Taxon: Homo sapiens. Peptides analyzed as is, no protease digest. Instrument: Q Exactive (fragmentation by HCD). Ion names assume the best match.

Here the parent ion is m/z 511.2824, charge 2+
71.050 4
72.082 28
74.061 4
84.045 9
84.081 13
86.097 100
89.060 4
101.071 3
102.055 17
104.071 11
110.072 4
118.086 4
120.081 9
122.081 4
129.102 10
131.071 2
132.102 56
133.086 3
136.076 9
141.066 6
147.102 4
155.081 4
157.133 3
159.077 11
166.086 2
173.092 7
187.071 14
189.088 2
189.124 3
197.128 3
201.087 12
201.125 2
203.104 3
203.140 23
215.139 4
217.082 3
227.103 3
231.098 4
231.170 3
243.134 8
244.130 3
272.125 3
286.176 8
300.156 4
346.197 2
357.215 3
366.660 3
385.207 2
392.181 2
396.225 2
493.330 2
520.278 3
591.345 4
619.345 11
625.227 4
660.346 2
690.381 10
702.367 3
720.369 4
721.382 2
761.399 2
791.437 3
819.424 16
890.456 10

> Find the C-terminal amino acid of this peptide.
Leucine or isoleucine [L/I].

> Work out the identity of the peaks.
132.102 = y1+, 203.140 = y2+, 244.130 = b2+, 357.215 = b3+, 520.278 = b4+, 619.345 = b5+, 690.381 = b6+, 819.424 = b7+, 890.456 = b8+, 385.207 = y4-H2O+, 227.103 = b2-NH3+, 173.092 = AE-CO internal, 201.087 = AE internal, 272.125 = AEA internal, 300.156 = VAE internal, 392.181 = DLY internal, 72.082 = imm(V), 84.045 = imm(E-H2O), 84.081 = imm(K-NH3), 86.097 = imm(L/I), 102.055 = imm(E), 136.076 = imm(Y)

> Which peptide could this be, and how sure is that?
KDLYVAEAL
Conf.: 99%

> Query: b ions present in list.
b2, b3, b4, b5, b6, b7 and b8.